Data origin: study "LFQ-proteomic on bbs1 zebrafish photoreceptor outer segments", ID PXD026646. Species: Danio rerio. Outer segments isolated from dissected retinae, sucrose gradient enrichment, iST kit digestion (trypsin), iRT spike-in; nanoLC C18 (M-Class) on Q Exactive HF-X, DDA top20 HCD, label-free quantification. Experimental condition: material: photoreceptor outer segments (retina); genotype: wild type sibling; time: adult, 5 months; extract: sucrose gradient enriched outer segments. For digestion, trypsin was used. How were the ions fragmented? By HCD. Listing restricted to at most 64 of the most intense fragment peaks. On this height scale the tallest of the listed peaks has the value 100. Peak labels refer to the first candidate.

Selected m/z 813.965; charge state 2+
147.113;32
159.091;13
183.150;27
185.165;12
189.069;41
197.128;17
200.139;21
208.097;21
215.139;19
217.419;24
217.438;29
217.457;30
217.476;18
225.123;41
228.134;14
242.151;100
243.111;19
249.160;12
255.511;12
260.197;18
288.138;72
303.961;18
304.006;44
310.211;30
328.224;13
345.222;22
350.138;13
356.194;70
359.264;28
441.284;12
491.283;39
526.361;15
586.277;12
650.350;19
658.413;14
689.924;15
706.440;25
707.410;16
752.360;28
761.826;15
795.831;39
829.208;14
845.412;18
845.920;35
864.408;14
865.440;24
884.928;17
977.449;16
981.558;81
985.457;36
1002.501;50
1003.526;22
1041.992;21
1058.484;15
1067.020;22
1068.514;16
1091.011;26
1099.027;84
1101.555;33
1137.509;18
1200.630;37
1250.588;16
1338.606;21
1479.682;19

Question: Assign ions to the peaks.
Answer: {"b2-H2O": 197.13, "b2": 215.14, "b3-H2O": 310.21, "b3": 328.22, "y3": 345.22, "b5": 526.36, "y11^2": 650.35, "y6": 752.36, "y7": 865.44, "y8-NH3": 985.46, "y8": 1002.50, "y9": 1101.56, "y10": 1200.63}

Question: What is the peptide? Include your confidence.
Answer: LTLVVVHIYEDGIR (confidence 0.99)

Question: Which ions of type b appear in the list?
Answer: b2, b3 and b5.